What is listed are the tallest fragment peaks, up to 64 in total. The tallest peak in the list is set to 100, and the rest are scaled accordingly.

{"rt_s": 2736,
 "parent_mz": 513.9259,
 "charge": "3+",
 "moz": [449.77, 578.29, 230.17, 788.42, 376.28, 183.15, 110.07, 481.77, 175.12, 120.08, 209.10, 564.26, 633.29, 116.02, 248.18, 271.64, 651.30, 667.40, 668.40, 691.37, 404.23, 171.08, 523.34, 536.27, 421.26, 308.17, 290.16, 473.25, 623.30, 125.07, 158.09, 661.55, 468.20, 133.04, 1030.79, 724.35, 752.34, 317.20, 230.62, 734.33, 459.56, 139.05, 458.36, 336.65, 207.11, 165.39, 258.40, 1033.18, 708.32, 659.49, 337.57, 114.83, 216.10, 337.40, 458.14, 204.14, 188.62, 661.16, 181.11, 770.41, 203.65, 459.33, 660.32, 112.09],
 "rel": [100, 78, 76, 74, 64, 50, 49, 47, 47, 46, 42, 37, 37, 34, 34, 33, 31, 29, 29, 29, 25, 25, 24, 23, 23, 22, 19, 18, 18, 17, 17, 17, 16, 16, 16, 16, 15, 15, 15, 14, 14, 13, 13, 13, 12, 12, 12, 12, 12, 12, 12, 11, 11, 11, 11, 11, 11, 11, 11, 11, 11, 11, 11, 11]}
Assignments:
* 112.09 = immonium R-NH3
* 133.04 = immonium C(cam)
* 158.09 = y1-NH3
* 175.12 = y1
* 230.17 = intact tag
* 317.20 = b1
* 404.23 = b2
* 536.27 = a3
* 564.26 = b3
* 578.29 = y5
* 623.30 = a4
* 633.29 = b4-H2O
* 651.30 = b4
* 691.37 = y6
* 724.35 = a5
* 734.33 = b5-H2O
* 752.34 = b5
* 770.41 = y7-H2O
* 788.42 = y7
Top hit: (tmt)-SSC(cam)STPLSQTSR
Confidence: firm, 99%
Mods: a TMT 6/10/11-plex tag on the N-terminus and carbamidomethylation on C3; Elemental formula: C58[13C]4H107N18[15N]O24S; Matched intensity: 36%; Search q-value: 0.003; Species: Mus musculus; Neutral mass: 1538.756 Da; Order not shown by the fragments: S8-S11

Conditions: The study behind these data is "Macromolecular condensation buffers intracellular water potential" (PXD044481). The sample analysed here came from Mus musculus. The sample: material: primary lung fibroblasts; tmt channels: control, hypoosmotic, hyperosmotic, low temperature, high temperature (duplicates) mixed in one run. Cleavage enzyme: trypsin. The mass spectrometer used was Q Exactive, with HCD as the fragmentation method.